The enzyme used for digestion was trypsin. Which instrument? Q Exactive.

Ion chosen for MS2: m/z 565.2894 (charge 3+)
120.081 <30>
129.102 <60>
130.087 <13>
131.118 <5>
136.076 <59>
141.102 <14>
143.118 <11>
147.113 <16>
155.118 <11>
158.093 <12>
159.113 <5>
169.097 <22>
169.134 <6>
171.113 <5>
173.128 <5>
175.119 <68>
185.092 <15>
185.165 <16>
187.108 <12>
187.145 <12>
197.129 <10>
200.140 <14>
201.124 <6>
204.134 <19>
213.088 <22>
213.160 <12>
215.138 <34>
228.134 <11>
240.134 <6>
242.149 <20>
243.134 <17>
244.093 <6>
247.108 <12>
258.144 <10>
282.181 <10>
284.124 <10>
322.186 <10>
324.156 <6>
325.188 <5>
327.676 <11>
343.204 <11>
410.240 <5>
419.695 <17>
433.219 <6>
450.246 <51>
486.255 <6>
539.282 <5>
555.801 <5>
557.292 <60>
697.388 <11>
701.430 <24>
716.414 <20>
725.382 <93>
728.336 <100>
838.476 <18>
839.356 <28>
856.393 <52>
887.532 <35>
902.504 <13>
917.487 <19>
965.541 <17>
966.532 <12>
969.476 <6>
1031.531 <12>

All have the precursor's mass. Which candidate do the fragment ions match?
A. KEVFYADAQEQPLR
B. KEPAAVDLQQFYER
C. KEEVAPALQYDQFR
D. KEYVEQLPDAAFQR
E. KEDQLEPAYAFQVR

C. Matched b and y ions stand at 2 for A, 2 for B, 12 for C, 4 for D and 2 for E.

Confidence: 0.99
Assignments: 120.081 = F immonium, 136.076 = Y immonium, 141.102 = AP-CO internal, 143.118 = VA-CO internal, 158.093 = y1-NH3, 169.097 = AP internal, 171.113 = VA internal, 175.119 = y1, 185.092 = b3-H2O 2+, 240.134 = b2-H2O, 242.149 = LQ internal, 244.093 = DQ internal, 258.144 = b2, 282.181 = PAL internal, 322.186 = y2, 327.676 = b6 2+, 410.240 = PALQ internal, 419.695 = y6-H2O 2+, 433.219 = y3-NH3, 450.246 = y3, 486.255 = b4, 539.282 = b5-H2O, 557.292 = b5, 697.388 = a7, 725.382 = b7, 728.336 = y5, 856.393 = y6, 966.532 = b9, 969.476 = y7